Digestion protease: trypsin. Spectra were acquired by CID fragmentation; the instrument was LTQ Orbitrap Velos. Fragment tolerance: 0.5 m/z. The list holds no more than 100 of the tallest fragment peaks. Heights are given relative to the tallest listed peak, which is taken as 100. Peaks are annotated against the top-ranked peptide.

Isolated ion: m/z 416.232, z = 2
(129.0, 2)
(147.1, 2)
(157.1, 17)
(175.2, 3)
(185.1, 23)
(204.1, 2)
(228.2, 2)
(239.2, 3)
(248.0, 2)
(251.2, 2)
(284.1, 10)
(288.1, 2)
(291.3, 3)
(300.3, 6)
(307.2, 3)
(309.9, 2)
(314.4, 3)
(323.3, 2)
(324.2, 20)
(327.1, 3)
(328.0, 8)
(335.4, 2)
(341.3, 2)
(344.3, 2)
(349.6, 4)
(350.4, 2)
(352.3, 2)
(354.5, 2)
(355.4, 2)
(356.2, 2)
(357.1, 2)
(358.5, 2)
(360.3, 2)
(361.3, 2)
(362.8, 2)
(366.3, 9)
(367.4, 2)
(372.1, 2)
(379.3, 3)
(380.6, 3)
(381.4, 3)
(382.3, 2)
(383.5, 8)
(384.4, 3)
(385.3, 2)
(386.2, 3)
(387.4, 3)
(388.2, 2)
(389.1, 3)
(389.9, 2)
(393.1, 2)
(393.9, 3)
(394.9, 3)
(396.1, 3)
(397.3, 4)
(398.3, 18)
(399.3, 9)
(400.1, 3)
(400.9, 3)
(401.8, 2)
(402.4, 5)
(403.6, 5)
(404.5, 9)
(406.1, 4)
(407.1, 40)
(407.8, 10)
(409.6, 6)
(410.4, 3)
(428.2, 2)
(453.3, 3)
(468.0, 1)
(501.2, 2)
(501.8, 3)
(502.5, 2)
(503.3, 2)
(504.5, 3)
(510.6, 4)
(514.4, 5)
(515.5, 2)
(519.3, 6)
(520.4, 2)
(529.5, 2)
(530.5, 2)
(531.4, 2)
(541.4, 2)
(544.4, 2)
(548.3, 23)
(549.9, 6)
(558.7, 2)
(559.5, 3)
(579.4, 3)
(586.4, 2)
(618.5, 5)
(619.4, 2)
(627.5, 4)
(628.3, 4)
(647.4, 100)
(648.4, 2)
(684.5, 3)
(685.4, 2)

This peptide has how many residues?
The peptide has 8 residues.

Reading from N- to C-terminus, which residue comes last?
K = lysine.

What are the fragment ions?
m/z 157.1: a2
m/z 185.1: b2
m/z 204.1: y2
m/z 284.1: b3
m/z 324.2: y6++
m/z 407.1: precursor-H2O++
m/z 548.3: y5
m/z 628.3: b6
m/z 647.4: y6
m/z 648.4: y6 iso1

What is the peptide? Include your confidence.
AIVQESGK
Reliability: 0.95
Alternatives: nothing close